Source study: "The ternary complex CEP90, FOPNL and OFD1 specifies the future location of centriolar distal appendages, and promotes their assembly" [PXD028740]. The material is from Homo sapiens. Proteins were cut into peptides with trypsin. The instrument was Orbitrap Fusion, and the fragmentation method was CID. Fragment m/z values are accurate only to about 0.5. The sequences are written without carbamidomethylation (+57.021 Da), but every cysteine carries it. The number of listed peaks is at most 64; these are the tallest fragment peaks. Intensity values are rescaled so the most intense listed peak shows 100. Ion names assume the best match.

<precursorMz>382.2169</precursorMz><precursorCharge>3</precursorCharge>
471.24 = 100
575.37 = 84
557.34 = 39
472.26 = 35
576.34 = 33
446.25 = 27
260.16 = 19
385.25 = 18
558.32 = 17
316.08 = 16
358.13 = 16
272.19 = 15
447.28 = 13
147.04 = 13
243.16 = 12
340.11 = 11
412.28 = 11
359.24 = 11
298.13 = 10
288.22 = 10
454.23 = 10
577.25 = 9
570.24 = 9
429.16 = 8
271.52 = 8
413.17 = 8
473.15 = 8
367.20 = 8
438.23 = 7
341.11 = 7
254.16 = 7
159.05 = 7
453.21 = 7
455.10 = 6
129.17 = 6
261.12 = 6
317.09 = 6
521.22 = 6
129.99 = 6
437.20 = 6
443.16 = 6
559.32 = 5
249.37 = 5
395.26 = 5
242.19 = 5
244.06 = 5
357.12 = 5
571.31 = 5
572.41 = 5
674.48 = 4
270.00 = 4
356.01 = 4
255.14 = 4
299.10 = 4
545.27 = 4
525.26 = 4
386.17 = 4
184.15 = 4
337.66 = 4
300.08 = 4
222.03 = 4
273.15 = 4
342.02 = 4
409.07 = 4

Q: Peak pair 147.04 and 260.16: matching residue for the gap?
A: Difference 113.12, in line with leucine or isoleucine (L/I) (residue mass 113.08).

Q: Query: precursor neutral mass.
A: In daltons, 1143.629, from (m/z − 1.00728) × 3.

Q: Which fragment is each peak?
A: y1 +K at 147.04; y2 +L at 260.16; y3 +W at 446.25; y4 +E at 575.37; y4++ at 288.22; y5++ +V at 337.66; b2 +NK at 243.16; b3 +D at 358.13; b4 +L at 471.24; b5 +V at 570.24; y2-H2O at 242.19; y3-NH3 at 429.16; y6-H2O++ at 385.25; b3-H2O at 340.11; b4-H2O at 453.21; b4-NH3 at 454.23; imm. W at 159.05; b4 iso1 at 472.26; y4 iso1 at 576.34

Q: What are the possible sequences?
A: NKDLVEWLK (99%)

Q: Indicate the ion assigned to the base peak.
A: m/z 471.24 is due to b4, that is, the first 4 residues (NKDL), charge 1+.

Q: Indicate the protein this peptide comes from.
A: Chromodomain-helicase-DNA-binding protein 7 (CHD7, Q9P2D1), residues 2588 to 2596.

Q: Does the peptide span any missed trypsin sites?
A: The missed-cleavage count is 1, with no cut after K2.